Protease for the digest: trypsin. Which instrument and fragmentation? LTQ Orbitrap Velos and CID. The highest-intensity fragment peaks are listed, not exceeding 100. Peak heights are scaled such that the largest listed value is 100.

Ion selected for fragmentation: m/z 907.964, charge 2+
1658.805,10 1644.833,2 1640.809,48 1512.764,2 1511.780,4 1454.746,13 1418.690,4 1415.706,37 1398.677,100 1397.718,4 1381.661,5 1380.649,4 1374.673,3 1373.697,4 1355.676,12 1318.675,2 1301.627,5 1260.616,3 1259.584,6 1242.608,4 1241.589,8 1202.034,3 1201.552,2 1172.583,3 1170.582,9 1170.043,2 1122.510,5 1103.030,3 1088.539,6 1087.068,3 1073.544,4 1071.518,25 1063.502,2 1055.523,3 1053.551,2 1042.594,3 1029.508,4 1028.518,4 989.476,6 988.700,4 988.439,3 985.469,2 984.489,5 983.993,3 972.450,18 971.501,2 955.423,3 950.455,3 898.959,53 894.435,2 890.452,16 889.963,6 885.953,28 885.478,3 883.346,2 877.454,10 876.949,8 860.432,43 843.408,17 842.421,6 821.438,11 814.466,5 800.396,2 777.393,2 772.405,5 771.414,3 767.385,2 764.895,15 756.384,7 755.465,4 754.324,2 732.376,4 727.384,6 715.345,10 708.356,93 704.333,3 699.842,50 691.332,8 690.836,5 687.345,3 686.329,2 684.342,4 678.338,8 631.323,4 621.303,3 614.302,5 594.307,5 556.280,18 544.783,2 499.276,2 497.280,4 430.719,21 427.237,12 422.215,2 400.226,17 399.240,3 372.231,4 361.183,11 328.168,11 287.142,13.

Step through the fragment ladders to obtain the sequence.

Given a precursor m/z of 907.964 and a charge of 2+, the neutral mass equals 1813.913 Da.

Reading the y ions from the C-terminus, with water plus a proton (19.018) as the start:
y ion 361.183: +342.165 = a gap (could be R + W, in either order)
y ion 631.323: +270.140 = a gap (could be N + R, in either order)
y ion 732.376: +101.053 = T
y ion 860.432: +128.056 = Q
y ion 989.476: +129.044 = E
y ion 1088.539: +99.063 = V
y ion 1415.706: +327.167 = unidentified residues
Final y -> MH+: 399.21 = unidentified residues

From the N-terminus, the b series, with one proton (1.007) as its origin:
b ion 287.142: +286.135 = unidentified residues
b ion 400.226: +113.084 = L/I
b ion 497.280: +97.054 = P
b ion 727.384: +230.104 = a gap (could be E + T, or M + V, in either order)
b ion 1454.746: +727.362 = unidentified residues
b ion 1511.780: +57.034 = G
b ion 1640.809: +129.029 = E
End of the b ladder to MH+ - H2O: 156.10 = R

What the steps support is [gap 286.135]LP[gap 230.104]VEQT[gap 270.140]GER; they leave the rest open. L = Leu or Ile.

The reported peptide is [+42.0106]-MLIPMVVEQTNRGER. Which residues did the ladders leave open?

The gap of 286.135 is [+42.0106]-ML, calculated 286.135.
The gap of 230.104 is MV, calculated 230.109.
The gap of 270.140 is NR, calculated 270.144.
The whole peptide comes to 1813.918 Da, against 1813.913 measured.

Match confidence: 99%
Peak identities: y3+ at 361.18, y5+ at 631.32, y6+ at 732.38, y7+ at 860.43, y7++ at 430.72, y8+ at 989.48, y9+ at 1088.54, y9++ at 544.78, y10++ at 594.31, y12+ at 1415.71, y12++ at 708.36, y13++ at 764.90, y14++ at 821.44, b2+ at 287.14, b3+ at 400.23, b4+ at 497.28, b6+ at 727.38, b12+ at 1454.75, b13+ at 1511.78, b13++ at 756.38, b14+ at 1640.81, y4-H2O+ at 499.28, y5-NH3+ at 614.30, y6-NH3+ at 715.35, y7-H2O+ at 842.42, y7-NH3+ at 843.41, y8-NH3+ at 972.45, y9-NH3+ at 1071.52, y10-NH3+ at 1170.58, y11-NH3+ at 1301.63, y12-NH3+ at 1398.68, y12-NH3++ at 699.84, a3+ at 372.23, prec-H2O++ at 898.96, internal PMV at 328.17, internal PMVV at 427.24, internal PMVVE at 556.28, internal PMVVEQ at 684.34